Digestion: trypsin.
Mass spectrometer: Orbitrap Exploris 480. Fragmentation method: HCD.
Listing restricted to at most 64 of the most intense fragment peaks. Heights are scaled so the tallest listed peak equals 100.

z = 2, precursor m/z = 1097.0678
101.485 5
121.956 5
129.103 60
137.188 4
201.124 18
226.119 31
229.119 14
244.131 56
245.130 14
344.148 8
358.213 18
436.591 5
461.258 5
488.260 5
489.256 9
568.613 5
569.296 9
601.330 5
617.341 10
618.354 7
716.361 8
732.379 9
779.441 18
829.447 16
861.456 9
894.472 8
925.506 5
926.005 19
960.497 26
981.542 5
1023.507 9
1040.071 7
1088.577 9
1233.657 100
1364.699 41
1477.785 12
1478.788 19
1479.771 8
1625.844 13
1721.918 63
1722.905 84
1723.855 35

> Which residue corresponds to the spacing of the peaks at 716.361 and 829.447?
The interval measures 113.086 and matches leucine or isoleucine (L/I), residue mass 113.084.

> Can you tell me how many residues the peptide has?
Number of residues: 19.

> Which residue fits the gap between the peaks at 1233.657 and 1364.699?
The gap is 131.042, which matches methionine (M), residue mass 131.040.

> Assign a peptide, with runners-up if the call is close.
DIDKPFLMPIEDVFSITGR
Estimated probability: 0.99

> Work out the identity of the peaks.
mz,ion
779.44,y7
894.47,y8
1023.51,y9
1233.66,y11
1364.70,y12
1477.79,y13
1721.92,y15
861.46,y15(2+)
925.51,y16(2+)
229.12,b2
344.15,b3
569.30,b5
716.36,b6
829.45,b7
960.50,b8
201.12,a2
244.13,internal DK
245.13,internal PF
358.21,internal PFL
489.26,internal PFLM
1478.79,y13 13C

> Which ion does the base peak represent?
m/z 1233.657 is assigned as y11, that is, the last 11 residues (PIEDVFSITGR), charge 1+.

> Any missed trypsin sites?
It has none.

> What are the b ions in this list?
b2, b3, b5, b6, b7 and b8.